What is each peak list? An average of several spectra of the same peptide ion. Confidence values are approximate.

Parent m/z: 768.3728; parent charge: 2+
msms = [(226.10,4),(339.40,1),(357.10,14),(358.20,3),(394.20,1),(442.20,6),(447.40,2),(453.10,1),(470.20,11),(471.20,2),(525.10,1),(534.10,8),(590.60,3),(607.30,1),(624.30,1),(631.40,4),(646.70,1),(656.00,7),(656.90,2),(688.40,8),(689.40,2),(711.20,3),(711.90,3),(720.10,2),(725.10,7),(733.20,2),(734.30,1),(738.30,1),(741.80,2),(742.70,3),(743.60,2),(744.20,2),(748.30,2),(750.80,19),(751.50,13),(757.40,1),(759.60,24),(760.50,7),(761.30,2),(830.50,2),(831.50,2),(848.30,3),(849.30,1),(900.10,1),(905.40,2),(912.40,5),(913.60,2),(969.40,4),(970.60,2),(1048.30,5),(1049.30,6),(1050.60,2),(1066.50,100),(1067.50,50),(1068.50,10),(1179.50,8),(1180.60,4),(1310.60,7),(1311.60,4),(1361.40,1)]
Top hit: PQMLPGHSGPSGTNR
Confidence: 99%
Theoretical neutral mass: 1534.7311 Da
Explained intensity: 72%
Cleavages seen: 8 of 14
Protein match: Histidine-rich glycoprotein (Hrg, Q99PS8)
Residues: 309-323
Peak assignments:
* 534.10 = y5
* 631.40 = y6
* 688.40 = y7
* 912.40 = y9
* 969.40 = y10
* 1066.50 = y11
* 1179.50 = y12
* 1310.60 = y13
* 656.00 = y13++
* 226.10 = b2
* 357.10 = b3
* 470.20 = b4
* 848.30 = b8
* 905.40 = b9
* 607.30 = b6-NH3
* 830.50 = b8-H2O
* 442.20 = a4
* 759.60 = precursor-H2O++
* 358.20 = b3 13C
* 471.20 = b4 13C
* 689.40 = y7 13C
* 849.30 = b8 13C
* 913.60 = y9 13C
* 970.60 = y10 13C
* 1067.50 = y11 13C
* 1180.60 = y12 13C
* 1311.60 = y13 13C

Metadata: Source organism: Rattus norvegicus. These are CID spectra. The fragment scans are low resolution (about ±0.5 m/z).